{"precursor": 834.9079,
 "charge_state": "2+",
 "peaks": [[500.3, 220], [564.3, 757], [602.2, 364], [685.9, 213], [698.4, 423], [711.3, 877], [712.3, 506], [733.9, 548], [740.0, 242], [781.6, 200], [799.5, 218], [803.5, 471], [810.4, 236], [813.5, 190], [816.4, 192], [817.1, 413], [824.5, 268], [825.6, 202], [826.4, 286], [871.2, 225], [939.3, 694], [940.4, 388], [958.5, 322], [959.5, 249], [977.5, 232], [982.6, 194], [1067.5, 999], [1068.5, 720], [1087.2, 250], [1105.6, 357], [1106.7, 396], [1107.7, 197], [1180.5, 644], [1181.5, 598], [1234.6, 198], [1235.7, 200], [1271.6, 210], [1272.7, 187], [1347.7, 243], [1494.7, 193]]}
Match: AMASQIQDLFELM[Oxidation]R - 0.99
Molecular formula: C71H117N19O23S2
Calculated mass: 1667.8011 Da
Mass error: +0.1 ppm
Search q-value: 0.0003
Neutral mass: 1667.801 Da
What each peak is: 564.3 = y4, 602.2 = b6, 698.4 = y11 2+, 711.3 = y5, 712.3 = y5 13C, 733.9 = y12 2+, 799.5 = y13 2+, 824.5 = y6, 939.3 = y7, 940.4 = y7 13C, 958.5 = b9, 959.5 = b9 13C, 1067.5 = y8, 1068.5 = y8 13C, 1105.6 = b10, 1180.5 = y9, 1181.5 = y9 13C, 1234.6 = b11, 1347.7 = b12, 1494.7 = b13

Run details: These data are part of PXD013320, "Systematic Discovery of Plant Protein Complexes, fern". Species: Ceratopteris richardii. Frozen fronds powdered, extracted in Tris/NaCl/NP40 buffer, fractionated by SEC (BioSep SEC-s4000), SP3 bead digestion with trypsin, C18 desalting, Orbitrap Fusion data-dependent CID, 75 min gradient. Sample conditions: run type: fraction series; material: frond extract; extract: native extract, size exclusion chromatography. enzyme=trypsin. Acquired on Orbitrap Fusion. Low-resolution MS/MS; allow 0.5 m/z on fragment masses.